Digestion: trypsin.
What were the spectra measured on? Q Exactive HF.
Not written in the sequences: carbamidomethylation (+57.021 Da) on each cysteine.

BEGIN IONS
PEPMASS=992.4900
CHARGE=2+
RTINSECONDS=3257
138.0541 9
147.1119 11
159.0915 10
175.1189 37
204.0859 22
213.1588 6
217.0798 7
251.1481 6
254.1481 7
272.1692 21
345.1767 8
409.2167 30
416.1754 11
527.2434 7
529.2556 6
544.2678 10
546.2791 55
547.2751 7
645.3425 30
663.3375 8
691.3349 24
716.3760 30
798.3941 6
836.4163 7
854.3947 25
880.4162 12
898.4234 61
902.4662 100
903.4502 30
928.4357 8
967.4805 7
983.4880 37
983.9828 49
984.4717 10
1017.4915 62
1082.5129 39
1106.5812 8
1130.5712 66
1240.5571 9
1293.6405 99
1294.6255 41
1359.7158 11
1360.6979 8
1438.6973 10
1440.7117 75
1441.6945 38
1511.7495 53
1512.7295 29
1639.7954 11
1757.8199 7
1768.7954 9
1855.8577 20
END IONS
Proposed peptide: KSEEAFYLNWAVHSFR
Certainty: high
Modifications: none | Monoisotopic mass: 1982.9639 Da | Precursor error: +0.8 ppm | Share of listed intensity explained: 37% | Bonds covered: 8 of 15 | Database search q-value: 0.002
Fragment annotation: 159.09 -> imm W; 175.12 -> y1; 345.18 -> b3; 409.22 -> y3; 527.24 -> b5-18; 529.26 -> y4-17; 546.28 -> y4; 645.34 -> y5; 716.38 -> y6; 902.47 -> y7; 928.44 -> y15^2; 983.49 -> parent-18^2; 983.98 -> parent-17^2; 1082.51 -> b9; 1438.70 -> b12; 1639.80 -> y13; 1855.86 -> y15